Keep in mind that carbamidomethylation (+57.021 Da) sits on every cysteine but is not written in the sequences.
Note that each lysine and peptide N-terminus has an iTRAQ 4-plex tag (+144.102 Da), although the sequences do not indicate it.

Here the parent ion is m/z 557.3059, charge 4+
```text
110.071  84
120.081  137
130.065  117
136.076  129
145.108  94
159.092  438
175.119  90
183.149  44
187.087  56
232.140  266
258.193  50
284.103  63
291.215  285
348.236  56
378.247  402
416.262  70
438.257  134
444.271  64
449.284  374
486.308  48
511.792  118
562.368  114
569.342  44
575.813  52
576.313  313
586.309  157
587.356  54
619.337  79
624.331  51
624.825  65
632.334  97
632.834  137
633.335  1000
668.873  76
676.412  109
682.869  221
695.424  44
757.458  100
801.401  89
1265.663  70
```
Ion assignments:
- 291.215: y1
- 378.247: y2
- 449.284: y3
- 562.368: y4
- 676.412: y5
- 258.193: b1
- 438.257: b5²⁺
- 511.792: b6²⁺
- 576.313: b7²⁺
- 1265.663: b8
- 633.335: b8²⁺
- 682.869: b9²⁺
- 624.331: b8-H2O²⁺
- 624.825: b8-NH3²⁺
- 120.081: F immonium
- 159.092: W immonium
- 145.108: intact tag
Putative IDs:
  LSKEEFENVWNLASK (near certain)
PTMs: only the fixed ones
Elemental formula: C93[13C]9H160N23[15N]3O29
Calculated mass: 2225.2058 Da
Intensity explained: 66%
Bond coverage: 11 of 14
Protein: EF-hand domain-containing family member B (Efhb, Q8CDU5)
Location: 808-822
Organism: Mus musculus
Order not shown by the fragments: S2-E5

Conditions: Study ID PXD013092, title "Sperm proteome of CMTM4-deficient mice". Taxonomy: Mus musculus. Conditions of this sample: material: sperm; itraq mix: Cmtm4 knockout and wild type. The protease here was trypsin. Data were collected on Q Exactive.